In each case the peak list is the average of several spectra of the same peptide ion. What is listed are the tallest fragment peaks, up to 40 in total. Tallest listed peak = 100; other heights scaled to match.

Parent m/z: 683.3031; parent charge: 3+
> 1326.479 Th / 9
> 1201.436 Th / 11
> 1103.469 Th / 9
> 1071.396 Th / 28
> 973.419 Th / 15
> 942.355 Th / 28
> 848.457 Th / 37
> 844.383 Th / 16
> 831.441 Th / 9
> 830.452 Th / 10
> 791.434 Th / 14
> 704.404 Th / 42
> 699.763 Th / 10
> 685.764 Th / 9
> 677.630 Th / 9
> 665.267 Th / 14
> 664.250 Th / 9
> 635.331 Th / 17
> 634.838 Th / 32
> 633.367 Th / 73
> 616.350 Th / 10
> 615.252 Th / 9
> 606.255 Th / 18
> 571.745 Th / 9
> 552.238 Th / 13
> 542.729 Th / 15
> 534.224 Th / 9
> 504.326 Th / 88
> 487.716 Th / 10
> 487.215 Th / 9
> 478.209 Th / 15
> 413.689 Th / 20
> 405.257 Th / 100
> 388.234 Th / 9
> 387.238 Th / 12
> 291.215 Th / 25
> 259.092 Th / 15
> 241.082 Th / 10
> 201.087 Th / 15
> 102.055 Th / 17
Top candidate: (+144.10)-LETS(+79.97)DGDEEGSAEVNK(+144.10), probability 65%; or (+144.10)-LET(+79.97)SDGDEEGSAEVNK(+144.10), probability 30%
The site of the modification is ambiguous.
Protein: Transient receptor potential cation channel subfamily V member 2 (Trpv2, Q9WTR1); Location: 12-27
Assigned peaks under the best match: 291.22: y1, 405.26: y2, 504.33: y3, 633.37: y4, 704.40: y5, 791.43: y6, 848.46: y7, 387.24: b2, 942.36: b7, 1071.40: b8, 388.23: y2-NH3, 830.45: y7-H2O, 844.38: b7-H3PO4, 973.42: b8-H3PO4, 1326.48: b11-H2O, 677.63: p-NH3+++, 201.09: internal-AE, 241.08: internal-EE-H2O, 259.09: internal-EE, 102.06: imm(E), 831.44: y7-H2O 13C

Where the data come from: The sample originates from Mus musculus. Spectra were acquired by HCD fragmentation.